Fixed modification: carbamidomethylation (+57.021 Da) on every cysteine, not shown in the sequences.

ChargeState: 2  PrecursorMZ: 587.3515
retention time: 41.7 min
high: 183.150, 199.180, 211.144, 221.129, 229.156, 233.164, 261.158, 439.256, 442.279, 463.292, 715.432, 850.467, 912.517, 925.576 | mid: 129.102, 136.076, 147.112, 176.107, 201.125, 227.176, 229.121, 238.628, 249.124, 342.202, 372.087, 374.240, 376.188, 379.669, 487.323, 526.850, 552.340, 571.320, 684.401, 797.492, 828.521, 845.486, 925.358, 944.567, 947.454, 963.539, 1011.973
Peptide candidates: {"TFPLLDIINK": 0.99}
PTMs: none; Theoretical neutral mass: 1172.6805 Da; Share of listed intensity explained: 43%; Bond coverage: 7 of 9; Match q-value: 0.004; Observed mass: 1172.688 Da; Peptide ends: one end was not made by the enzyme; Order not shown by the fragments: T1-F2, L5-D6
What each peak is: 129.102 y1-H2O+, 147.112 y1+, 221.129 a2+, 249.124 b2+, 261.158 y2+, 342.202 int LLD, 374.240 y3+, 439.256 int PLLD, 463.292 y8++, 487.323 y4+, 552.340 int PLLDI, 715.432 y6+, 828.521 y7+, 925.576 y8+

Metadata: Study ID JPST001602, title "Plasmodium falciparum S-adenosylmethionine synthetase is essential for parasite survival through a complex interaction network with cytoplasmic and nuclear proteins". Sample details: organism: Plasmodium falciparum; strain: NF54; extract: streptavidin pull-down of biotinylated proteins; method: nanoLC-MS/MS Orbitrap Exploris 480 DDA positive mode. Enzymatic digestion was performed using trypsin. Dissociation method: HCD.